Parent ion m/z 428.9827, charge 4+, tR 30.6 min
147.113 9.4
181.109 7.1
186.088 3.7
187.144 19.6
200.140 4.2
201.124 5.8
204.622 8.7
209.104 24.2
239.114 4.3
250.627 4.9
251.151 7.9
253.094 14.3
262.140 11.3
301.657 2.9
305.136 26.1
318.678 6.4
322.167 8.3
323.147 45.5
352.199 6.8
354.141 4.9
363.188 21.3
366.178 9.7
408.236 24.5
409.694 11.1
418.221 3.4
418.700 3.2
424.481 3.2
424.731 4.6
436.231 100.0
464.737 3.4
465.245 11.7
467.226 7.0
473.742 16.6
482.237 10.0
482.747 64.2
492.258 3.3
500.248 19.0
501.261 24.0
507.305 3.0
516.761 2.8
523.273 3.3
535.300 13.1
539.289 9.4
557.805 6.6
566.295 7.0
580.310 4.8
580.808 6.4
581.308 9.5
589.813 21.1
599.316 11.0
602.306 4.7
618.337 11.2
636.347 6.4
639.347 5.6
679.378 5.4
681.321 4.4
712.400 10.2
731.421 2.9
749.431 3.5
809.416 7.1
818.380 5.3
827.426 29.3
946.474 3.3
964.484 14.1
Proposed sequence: HANIVTLHDIVHTDK
ID confidence: 99%
Formula: C75H121N23O23
Calculated monoisotopic mass: 1711.9006 Da
Precursor mass error: +0.7 ppm
Bonds covered: 13 of 14
Neutral mass: 1711.902 Da
Residues whose order the peaks leave open: H1-A2
Fragment annotation: 436.23 -> b4+, 482.75 -> y8++, 323.15 -> b3+, 827.43 -> y7+, 305.14 -> b3-H2O+, 408.24 -> a4+, 209.10 -> b2+, 501.26 -> b9++, 363.19 -> y3+, 589.81 -> y10++, 500.25 -> y4+, 473.74 -> y8-H2O++, 253.09 -> internal HD, 964.48 -> y8+, 535.30 -> b5+, 465.25 -> internal HDIV, 262.14 -> y2+, 618.34 -> b6-H2O+, 599.32 -> y5+, 712.40 -> y6+, 482.24 -> y4-H2O+, 366.18 -> internal LHD, 581.31 -> y5-H2O+, 147.11 -> y1+, 539.29 -> y9++, 322.17 -> y8+++, 251.15 -> internal LH, 809.42 -> y7-H2O+, 181.11 -> a2+, 467.23 -> internal TLHD, 352.20 -> internal TLH, 557.81 -> b10++, 580.81 -> y10-H2O++, 318.68 -> b6++, 636.35 -> b6+, 201.12 -> internal VT, 639.35 -> y11++, 354.14 -> internal HTD, 250.63 -> y4++, 424.73 -> prec-NH3++++, 239.11 -> internal HT, 186.09 -> internal AN, 749.43 -> b7+, 418.22 -> b4-H2O+, 492.26 -> b9-H2O++, 946.47 -> y8-H2O+, 424.48 -> prec-H2O++++, 507.31 -> a5+, 731.42 -> b7-H2O+

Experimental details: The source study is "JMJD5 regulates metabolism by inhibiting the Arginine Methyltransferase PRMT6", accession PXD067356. The study's record names Homo sapiens and Mus musculus. Sample conditions: genotype: JMJD5 catalytically dead mutant. Cleaved with trypsin. For these measurements the instrument was Orbitrap Fusion Lumos and fragmentation was done by HCD.